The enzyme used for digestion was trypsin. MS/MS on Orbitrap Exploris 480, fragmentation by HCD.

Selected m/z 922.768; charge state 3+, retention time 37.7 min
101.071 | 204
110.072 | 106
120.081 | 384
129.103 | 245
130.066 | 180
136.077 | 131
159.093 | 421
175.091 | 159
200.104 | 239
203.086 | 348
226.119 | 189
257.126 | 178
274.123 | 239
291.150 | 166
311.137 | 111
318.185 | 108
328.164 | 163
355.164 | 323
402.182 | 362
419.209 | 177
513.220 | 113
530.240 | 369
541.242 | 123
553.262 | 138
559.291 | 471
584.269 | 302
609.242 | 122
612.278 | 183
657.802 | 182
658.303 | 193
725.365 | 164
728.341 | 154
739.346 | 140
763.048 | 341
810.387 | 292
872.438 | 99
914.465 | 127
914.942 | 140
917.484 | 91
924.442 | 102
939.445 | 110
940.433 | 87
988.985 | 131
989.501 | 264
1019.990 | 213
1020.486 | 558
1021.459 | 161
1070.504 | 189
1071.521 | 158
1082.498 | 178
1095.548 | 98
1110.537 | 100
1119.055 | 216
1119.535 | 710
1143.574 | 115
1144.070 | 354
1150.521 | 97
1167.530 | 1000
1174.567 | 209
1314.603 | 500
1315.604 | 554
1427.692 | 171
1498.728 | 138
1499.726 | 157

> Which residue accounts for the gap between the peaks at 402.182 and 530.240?
The gap amounts to 128.058; the matching residue is glutamine (Q) at residue mass 128.059.

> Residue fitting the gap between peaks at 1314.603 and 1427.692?
Spacing 113.089 -> leucine or isoleucine (L/I), residue mass 113.084.

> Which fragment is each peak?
{"immonium Q": 101.071, "immonium H": 110.072, "immonium F": 120.081, "y1-H2O": 129.103, "y2-NH3^2+": 130.066, "immonium W": 159.093, "a2": 175.091, "internal AQ": 200.104, "b2": 203.086, "internal QP": 226.119, "internal QQ": 257.126, "b3": 274.123, "internal AQQ": 328.164, "internal PQE": 355.164, "b4": 402.182, "b5-NH3": 513.220, "b5": 530.240, "internal PQEW": 541.242, "internal PTPQE": 553.262, "y4": 559.291, "y9^2+": 584.269, "internal PQEWA": 612.278, "y10^2+": 657.802, "y10^2+ M+1": 658.303, "internal PQEWAI": 725.365, "b7": 728.341, "internal PTPQEW": 739.346, "y6": 810.387, "y7": 939.445, "y16^2+": 1019.990, "y17^2+": 1070.504, "b10": 1082.498, "y9": 1167.530, "y10": 1314.603, "y10 M+1": 1315.604, "y11": 1427.692, "y12": 1498.728, "y12 M+1": 1499.726}

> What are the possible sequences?
MAAQQPTPQEWAIFPMENHPWEK
P(correct): 99%

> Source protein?
Uncharacterized protein (DVU_0337, Q72F77, Nitratidesulfovibrio vulgaris), residues 366 to 388.

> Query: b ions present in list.
b2, b3, b4, b5, b7 and b10.

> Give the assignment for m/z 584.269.
m/z 584.269 is due to y9^2+, that is, the last 9 residues (PMENHPWEK), charge 2+.

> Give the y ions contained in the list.
y4, y6, y7, y9, y10, y11, y12, y16 and y17.